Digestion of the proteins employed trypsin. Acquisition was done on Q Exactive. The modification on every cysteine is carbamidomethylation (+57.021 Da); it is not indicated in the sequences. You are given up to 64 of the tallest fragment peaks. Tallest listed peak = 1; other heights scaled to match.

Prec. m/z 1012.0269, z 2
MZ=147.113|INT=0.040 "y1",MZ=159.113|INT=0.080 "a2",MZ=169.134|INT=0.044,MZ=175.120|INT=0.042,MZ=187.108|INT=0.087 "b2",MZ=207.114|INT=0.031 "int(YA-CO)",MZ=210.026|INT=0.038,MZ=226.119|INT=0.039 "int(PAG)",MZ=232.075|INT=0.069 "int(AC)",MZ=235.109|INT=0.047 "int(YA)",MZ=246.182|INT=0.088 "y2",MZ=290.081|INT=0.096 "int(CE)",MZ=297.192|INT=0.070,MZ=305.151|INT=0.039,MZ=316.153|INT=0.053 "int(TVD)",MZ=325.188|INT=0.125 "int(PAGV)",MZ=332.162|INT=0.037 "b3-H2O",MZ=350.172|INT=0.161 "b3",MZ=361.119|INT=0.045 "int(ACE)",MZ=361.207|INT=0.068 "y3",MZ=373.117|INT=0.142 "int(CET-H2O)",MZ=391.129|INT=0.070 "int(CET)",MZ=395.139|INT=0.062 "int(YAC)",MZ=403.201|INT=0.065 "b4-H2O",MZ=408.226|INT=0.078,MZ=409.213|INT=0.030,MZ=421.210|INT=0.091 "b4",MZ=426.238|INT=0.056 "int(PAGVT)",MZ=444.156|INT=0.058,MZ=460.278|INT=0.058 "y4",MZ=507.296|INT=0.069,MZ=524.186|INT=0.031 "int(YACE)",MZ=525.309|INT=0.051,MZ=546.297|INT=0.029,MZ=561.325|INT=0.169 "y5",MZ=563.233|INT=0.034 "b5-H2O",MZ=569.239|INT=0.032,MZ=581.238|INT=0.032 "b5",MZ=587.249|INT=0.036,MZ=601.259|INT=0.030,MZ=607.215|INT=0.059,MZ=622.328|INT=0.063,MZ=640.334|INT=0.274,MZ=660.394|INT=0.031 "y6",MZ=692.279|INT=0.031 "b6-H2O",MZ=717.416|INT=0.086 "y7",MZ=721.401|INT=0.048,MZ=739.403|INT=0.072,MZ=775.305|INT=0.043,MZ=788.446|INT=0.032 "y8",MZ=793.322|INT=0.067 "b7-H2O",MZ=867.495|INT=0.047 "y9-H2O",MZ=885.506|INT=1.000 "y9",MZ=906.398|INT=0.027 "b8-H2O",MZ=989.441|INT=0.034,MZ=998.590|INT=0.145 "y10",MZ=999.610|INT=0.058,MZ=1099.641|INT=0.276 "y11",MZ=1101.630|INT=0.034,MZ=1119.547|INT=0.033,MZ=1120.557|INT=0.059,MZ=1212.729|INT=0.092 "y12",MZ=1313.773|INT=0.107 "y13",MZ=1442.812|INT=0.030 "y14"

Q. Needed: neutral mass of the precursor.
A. From (m/z − 1.00728) × 2 we get 2022.039 Da.

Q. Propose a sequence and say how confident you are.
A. SVYACETITIPAGVTVDVK - confident, 99%

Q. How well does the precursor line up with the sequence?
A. Against the calculated m/z of 1012.0244, the error is +2.4 ppm.

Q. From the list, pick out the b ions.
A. b2, b3, b4 and b5.

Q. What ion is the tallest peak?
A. Ion: y9. m/z: 885.506. Corresponds to the last 9 residues (PAGVTVDVK), charge 1+.

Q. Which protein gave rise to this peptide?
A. 60S ribosomal protein L9, putative (BN1205_032480, B9PT01), residues 3 to 21.